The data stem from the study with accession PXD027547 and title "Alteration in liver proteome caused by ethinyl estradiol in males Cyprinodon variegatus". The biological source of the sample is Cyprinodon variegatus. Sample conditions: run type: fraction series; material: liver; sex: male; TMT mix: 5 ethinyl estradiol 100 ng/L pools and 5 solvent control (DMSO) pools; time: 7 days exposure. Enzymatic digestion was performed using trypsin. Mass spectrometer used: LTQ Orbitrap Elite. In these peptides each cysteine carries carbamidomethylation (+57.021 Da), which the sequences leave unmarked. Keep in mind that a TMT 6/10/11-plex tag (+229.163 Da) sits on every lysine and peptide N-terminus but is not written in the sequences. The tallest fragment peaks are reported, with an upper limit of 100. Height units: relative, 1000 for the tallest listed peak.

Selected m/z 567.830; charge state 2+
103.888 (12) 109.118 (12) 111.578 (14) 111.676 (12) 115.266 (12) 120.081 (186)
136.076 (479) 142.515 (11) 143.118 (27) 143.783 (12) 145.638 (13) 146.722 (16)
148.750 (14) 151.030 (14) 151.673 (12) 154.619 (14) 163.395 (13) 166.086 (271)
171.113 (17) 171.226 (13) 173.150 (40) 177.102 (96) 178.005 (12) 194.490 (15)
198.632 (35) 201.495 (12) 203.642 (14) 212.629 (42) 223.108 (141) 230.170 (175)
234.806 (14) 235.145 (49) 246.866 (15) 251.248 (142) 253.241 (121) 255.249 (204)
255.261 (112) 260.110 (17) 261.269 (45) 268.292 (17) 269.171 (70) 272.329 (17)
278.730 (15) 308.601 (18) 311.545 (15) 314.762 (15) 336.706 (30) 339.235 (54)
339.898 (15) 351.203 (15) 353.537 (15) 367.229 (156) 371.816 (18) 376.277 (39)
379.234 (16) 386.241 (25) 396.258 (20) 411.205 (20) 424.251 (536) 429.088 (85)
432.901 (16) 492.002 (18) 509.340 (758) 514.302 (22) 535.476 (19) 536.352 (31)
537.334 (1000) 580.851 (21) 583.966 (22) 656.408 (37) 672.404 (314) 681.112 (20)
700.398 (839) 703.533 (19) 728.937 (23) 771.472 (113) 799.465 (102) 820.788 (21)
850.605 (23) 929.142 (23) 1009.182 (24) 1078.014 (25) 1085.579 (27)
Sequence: HGIYVIGF, probability 98%
Formula: C53[13C]4H84N11[15N]O12 | Calculated monoisotopic mass: 1133.6436 Da | Intensity explained: 72% | Bond coverage: 7 of 7 | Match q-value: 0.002 | Organism: Cyprinodon variegatus | Precursor neutral mass: 1133.645 Da | Cleavage: one end was not made by the enzyme | Residues the ladder does not order: none
Fragment matches: F immonium at 120.081; Y immonium at 136.076; int. GI-CO at 143.118; y(1) at 166.086; int. GI at 171.113; y(2) at 223.108; tag ion at 230.170; a(1) at 339.235; b(1) at 367.229; a(2) at 396.258; b(2) at 424.251; a(3) at 509.340; b(3) at 537.334; a(4) at 672.404; b(4) at 700.398; a(5) at 771.472; b(5) at 799.465